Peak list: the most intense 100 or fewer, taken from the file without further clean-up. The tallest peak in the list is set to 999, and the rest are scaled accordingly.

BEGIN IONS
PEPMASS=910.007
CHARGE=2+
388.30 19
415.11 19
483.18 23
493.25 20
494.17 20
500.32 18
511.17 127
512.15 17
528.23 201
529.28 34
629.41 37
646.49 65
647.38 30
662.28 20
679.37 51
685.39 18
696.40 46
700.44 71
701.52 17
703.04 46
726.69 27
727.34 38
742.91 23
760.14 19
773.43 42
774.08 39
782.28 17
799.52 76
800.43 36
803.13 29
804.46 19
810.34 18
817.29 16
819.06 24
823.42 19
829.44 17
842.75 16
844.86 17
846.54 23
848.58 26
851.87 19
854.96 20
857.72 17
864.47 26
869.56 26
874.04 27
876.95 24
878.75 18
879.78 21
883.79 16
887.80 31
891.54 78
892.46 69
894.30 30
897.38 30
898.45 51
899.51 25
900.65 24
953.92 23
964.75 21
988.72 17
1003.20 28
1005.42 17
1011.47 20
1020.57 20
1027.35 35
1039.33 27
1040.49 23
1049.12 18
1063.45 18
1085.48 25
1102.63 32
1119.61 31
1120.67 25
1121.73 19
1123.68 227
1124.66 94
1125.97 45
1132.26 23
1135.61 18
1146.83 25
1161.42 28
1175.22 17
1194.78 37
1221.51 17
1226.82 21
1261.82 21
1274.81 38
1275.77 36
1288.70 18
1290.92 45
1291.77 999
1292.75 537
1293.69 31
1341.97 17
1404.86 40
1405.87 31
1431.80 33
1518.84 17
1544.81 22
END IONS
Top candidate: NADNLPAPQVVAQLLQK
Conf.: 0.99
Next best: none
Modified residues: none
Calculated monoisotopic mass: 1817.9999 Da
Share of listed intensity explained: 63%
Cleavages seen: 9 of 16
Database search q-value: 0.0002
Protein: glucan endo-1,3-beta-D-glucosidase (KP509_29G070700, A0A8T2R9W6)
Position in protein: 36-52
Protein's organism: Ceratopteris richardii
Measured neutral mass: 1817.999 Da
Explained peaks: 1291.77: y12+, 1292.75: y12+ isotope, 1123.68: y10+, 528.23: b5+, 511.17: b5-NH3+, 1124.66: y10+ isotope, 799.52: y7+, 700.44: y6+, 646.49: y12++, 679.37: b7-NH3+, 696.40: b7+, 703.04: y13++, 1404.86: y13+, 1274.81: y12-NH3+, 1194.78: y11+, 629.41: y5+, 800.43: y7+ isotope, 1275.77: y12-NH3+ isotope, 529.28: b5+ isotope, 1431.80: b14+, 1102.63: b11-NH3+, 1405.87: y13+ isotope, 1119.61: b11+, 1120.67: b11+ isotope, 1544.81: b15+, 1020.57: b10+, 388.30: y3+, 701.52: y6+ isotope, 512.15: b5-NH3+ isotope

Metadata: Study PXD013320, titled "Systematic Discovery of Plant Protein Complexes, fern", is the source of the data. The analysed material came from Ceratopteris richardii. Native protein complexes of fern (Ceratopteris richardii) frond extract were separated by size exclusion chromatography to profile co-fractionating proteins. Runs are consecutive fractions of a single separation, with no treatment comparison. Experimental condition: run type: fraction series; material: frond extract; extract: native extract, size exclusion chromatography. The peptides result from digestion with trypsin. Recorded on Orbitrap Fusion. MS2 resolution: low (0.5 m/z tolerance).